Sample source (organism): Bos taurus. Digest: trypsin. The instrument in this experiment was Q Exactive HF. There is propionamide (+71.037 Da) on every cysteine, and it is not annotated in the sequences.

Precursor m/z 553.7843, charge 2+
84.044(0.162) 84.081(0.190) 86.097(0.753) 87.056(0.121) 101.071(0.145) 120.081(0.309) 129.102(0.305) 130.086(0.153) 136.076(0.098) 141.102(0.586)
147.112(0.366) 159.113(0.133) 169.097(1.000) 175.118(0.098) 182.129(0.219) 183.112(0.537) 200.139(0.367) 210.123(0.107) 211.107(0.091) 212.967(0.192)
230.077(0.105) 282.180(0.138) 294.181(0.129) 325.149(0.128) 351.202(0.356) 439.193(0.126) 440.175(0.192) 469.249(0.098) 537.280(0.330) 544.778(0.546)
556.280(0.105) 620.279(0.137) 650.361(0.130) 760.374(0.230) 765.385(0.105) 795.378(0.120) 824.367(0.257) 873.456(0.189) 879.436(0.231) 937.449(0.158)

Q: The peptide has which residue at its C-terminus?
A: Lysine, i.e. K.

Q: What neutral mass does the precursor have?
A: The neutral mass is 1105.554 Da, from (m/z − 1.00728) × 2.

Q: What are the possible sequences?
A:
- QVNDIWGFK | 0.99

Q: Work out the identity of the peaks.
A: [(84.04, "imm(Q-NH3)"), (84.08, "imm(K-NH3)"), (86.10, "imm(L/I)"), (87.06, "imm(N)"), (101.07, "a1"), (120.08, "imm(F)"), (129.10, "y1-H2O"), (130.09, "y1-NH3"), (147.11, "y1"), (200.14, "a2"), (210.12, "b2-H2O"), (211.11, "b2-NH3"), (230.08, "ND internal"), (294.18, "y2"), (325.15, "b3-NH3"), (351.20, "y3"), (439.19, "b4-H2O"), (440.18, "b4-NH3"), (537.28, "y4"), (544.78, "precursor-H2O++"), (650.36, "y5"), (765.39, "y6"), (795.38, "b7-H2O"), (879.44, "y7")]

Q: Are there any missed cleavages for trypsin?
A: There are none.